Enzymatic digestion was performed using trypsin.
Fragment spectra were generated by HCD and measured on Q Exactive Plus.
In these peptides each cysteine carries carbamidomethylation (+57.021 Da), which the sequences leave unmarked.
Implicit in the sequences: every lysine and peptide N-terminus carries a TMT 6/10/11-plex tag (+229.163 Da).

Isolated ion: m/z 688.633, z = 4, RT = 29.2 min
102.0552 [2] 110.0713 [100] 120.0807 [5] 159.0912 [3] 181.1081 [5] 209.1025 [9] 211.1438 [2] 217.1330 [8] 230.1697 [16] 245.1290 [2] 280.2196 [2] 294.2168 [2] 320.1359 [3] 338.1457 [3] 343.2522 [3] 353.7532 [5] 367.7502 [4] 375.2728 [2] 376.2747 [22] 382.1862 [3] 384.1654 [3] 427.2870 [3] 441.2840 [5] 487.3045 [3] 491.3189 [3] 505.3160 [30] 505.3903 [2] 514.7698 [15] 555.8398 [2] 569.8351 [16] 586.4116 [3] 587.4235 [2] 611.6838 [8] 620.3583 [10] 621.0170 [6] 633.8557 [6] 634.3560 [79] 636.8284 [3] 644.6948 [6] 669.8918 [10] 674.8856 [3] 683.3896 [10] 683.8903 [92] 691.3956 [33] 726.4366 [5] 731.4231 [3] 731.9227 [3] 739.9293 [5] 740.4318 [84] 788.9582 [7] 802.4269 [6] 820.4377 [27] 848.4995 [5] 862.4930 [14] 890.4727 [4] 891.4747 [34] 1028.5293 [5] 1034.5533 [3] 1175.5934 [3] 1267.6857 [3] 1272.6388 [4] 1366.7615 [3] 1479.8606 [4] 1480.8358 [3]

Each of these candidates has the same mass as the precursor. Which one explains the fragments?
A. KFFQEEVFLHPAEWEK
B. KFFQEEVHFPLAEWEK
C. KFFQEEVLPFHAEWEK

Answer: C
Compare the matched b and y ions: 16 for A, 16 for B and 23 for C.

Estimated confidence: secure
What each peak is:
- y(1)+, 376.2747
- y(2)+, 505.3160
- y(3)+, 691.3956
- y(4)+, 820.4377
- y(5)+, 891.4747
- y(6)+, 1028.5293
- y(6)++, 514.7698
- y(7)+, 1175.5934
- y(8)++, 636.8284
- b(1)+, 587.4235
- b(1)++, 294.2168
- b(2)++, 367.7502
- b(3)++, 441.2840
- b(5)++, 569.8351
- b(6)++, 634.3560
- b(7)+, 1366.7615
- b(7)++, 683.8903
- b(8)+, 1479.8606
- b(8)++, 740.4318
- b(9)++, 788.9582
- b(10)++, 862.4930
- b(11)+++, 621.0170
- b(12)+++, 644.6948
- y(2)-H2O+, 487.3045
- y(4)-H2O+, 802.4269
- b(7)-H2O++, 674.8856
- b(8)-H2O++, 731.4231
- b(8)-NH3++, 731.9227
- internal-HA-CO, 181.1081
- internal-HA, 209.1025
- internal-LP, 211.1438
- internal-PF-CO, 217.1330
- internal-PF, 245.1290
- internal-HAE-H2O, 320.1359
- internal-HAE, 338.1457
- internal-PFH, 382.1862
- immonium E, 102.0552
- immonium H, 110.0713
- immonium F, 120.0807
- immonium W, 159.0912
- intact tag, 230.1697